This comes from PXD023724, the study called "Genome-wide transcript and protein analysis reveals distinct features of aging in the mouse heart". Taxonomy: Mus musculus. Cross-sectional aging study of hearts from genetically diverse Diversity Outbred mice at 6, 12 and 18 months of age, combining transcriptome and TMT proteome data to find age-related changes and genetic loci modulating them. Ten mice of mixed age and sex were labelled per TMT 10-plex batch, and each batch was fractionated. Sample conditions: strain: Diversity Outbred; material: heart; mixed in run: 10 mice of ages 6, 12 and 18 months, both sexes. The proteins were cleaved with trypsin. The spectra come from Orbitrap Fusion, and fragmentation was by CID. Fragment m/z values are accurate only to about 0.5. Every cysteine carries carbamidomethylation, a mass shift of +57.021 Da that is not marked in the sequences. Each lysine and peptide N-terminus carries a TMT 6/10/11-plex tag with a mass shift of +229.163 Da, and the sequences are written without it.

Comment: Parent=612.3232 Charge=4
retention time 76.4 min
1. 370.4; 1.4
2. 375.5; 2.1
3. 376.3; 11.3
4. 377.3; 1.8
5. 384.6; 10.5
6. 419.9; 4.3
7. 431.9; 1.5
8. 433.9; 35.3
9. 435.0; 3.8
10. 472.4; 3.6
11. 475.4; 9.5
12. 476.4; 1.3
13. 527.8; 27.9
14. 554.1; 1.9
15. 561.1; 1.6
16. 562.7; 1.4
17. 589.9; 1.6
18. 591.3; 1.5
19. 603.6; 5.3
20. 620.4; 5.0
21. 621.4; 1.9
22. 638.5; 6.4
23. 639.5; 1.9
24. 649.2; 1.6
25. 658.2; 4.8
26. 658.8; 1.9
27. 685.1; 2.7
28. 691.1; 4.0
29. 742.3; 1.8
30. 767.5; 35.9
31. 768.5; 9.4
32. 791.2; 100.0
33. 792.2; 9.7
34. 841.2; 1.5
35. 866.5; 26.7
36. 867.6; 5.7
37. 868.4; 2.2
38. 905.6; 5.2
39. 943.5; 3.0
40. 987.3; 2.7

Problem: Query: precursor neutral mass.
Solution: The value is 2445.264 Da, the product of (m/z − 1.00728) and 4.

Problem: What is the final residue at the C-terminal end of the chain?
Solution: That is lysine (K).

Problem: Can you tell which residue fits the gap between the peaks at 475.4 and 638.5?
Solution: The two peaks differ by 163.1; this matches tyrosine (Y), residue mass 163.1.

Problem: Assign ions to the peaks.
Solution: {"y1": 376.3, "y2": 475.4, "y3": 638.5, "y7++": 685.1, "y9++": 791.2, "y9+++": 527.8, "b3": 620.4, "b5": 866.5, "b5++": 433.9, "y4++ or b4++": 384.6, "b4 or y4": 767.5, "y1 13C": 377.3, "y2 13C": 476.4, "b3 13C": 621.4, "y3 13C": 639.5, "b5 13C": 867.6}

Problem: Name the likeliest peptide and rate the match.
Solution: TECFVPDDKEEYVK
Probability: 99%
Could also be: none found